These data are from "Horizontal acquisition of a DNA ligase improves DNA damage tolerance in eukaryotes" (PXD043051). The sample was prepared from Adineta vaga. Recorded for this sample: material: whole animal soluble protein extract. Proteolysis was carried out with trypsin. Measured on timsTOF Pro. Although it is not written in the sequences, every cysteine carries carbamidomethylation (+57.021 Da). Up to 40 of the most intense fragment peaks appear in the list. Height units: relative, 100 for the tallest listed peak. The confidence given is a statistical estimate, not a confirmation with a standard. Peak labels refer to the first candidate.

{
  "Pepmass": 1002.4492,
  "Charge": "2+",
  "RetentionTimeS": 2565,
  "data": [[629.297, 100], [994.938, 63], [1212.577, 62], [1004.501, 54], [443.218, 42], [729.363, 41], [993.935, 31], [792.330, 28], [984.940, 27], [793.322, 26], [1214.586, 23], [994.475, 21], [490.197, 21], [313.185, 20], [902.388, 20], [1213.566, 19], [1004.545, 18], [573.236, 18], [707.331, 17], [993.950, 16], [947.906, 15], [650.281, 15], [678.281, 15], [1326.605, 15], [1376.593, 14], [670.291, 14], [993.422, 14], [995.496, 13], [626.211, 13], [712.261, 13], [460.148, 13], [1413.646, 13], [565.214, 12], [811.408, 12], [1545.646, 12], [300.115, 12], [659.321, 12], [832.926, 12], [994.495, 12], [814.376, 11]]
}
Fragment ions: 629.297 -> y4 | 1212.577 -> y9 | 443.218 -> y3 | 993.935 -> parent-NH3^2+ | 792.330 -> b7 | 490.197 -> b4 | 902.388 -> y14^2+ | 573.236 -> b5-H2O | 707.331 -> y11^2+ | 650.281 -> a6 | 678.281 -> b6 | 1326.605 -> y10 | 1413.646 -> y11
Ranking:
1. LSCETSNPCQVVWMHR | 0.90
PTMs: only the fixed ones | Chemical formula: C83H130N26O26S3 | Calculated mass: 2002.8812 Da | Error: +1.3 ppm | Intensity explained: 42% | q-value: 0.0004